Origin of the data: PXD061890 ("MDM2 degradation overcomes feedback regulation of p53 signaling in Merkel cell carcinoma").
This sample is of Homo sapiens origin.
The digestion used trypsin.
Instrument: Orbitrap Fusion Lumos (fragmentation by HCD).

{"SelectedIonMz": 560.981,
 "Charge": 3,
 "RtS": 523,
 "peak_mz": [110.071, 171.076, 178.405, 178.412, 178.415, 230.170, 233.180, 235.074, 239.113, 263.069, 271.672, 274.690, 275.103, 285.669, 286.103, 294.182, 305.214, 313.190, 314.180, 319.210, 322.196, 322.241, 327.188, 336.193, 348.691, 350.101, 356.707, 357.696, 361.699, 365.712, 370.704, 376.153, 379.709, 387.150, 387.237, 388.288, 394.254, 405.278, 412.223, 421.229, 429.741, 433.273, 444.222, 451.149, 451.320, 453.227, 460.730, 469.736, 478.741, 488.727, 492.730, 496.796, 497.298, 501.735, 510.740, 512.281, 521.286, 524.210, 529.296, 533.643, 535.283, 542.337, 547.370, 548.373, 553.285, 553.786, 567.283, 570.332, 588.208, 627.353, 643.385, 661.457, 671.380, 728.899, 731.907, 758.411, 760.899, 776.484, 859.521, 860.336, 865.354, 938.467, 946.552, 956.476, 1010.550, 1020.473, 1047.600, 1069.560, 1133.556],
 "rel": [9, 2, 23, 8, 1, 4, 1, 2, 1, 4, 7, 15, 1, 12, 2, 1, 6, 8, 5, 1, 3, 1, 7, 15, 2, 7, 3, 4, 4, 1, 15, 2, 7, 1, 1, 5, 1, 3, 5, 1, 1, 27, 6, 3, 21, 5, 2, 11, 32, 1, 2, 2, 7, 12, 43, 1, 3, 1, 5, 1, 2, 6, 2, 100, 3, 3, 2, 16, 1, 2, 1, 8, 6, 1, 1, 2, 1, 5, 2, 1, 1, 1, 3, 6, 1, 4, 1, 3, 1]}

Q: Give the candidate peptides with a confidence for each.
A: (+304.21)-QHTSM(+15.99)DLPK(+304.21) (99%)

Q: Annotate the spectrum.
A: y2 548.37, b6++ 510.74, b1 433.27, y1 451.32, b2 570.33, b3++ 336.19, y2++ 274.69, b4-H2O++ 370.70, b2++ 285.67, b6-H2O++ 501.74, imm H 110.07, y3 661.46, internal-SM(+15.99)D 350.10, b4++ 379.71, b3-H2O++ 327.19, a2 542.34, b3 671.38, intact tag 305.21, b6-CH4SO 956.48, b5-H2O++ 444.22, b5++ 453.23, y4 776.48, internal-M(+15.99)D 263.07, b6 1020.47, internal-TSM(+15.99)D 451.15, a1 405.28, y6-CH4SO 946.55, b7-CH4SO 1069.56, y5-CH4SO 859.52, b4 758.41, b7++ 567.28, internal-M(+15.99)DL 376.15, internal-SM(+15.99) 235.07, y6 1010.55, b7 1133.56, a3 643.39, internal-HT 239.11, y7-CH4SO 1047.60

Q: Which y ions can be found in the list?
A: y1, y2, y3, y4 and y6.

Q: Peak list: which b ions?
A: b1, b2, b3, b4, b5, b6 and b7.

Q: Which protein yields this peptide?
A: RNA-binding protein 10 (RBM10, P98175), residues 707 to 715.

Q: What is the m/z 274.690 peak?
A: The peak at m/z 274.690 is y2++: the last 2 residues (PK), charge 2+.